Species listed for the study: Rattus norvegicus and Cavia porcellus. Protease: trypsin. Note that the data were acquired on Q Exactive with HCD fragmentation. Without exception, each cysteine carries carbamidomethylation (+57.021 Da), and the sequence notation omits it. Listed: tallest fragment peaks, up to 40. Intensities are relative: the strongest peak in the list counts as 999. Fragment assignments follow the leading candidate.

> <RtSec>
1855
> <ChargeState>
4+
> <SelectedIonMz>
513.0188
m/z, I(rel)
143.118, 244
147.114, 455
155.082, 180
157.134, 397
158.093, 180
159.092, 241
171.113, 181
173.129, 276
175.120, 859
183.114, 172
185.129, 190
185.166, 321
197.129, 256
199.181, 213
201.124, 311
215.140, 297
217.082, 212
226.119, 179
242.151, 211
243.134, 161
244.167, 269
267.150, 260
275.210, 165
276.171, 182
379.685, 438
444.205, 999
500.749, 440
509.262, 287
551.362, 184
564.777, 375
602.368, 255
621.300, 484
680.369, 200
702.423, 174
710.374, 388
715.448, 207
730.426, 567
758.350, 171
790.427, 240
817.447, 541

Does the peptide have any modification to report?
No.

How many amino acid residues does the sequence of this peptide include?
Length: 16 residues.

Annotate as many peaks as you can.
147.11: y1 +K, 275.21: y2 +K, 680.37: y5 +EEF, 621.30: b5, 379.69: b6^2 +H, 444.21: b7^2 +E, 500.75: b8^2 +L, 564.78: b9^2 +Q

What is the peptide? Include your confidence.
RFSTEHELQQLEEFKK (near certain, 99%)

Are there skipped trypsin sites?
2 altogether: after R1 and K15.

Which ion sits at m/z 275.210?
The annotation at m/z 275.210 is y2, which stands for the last 2 residues (KK), charge 1+.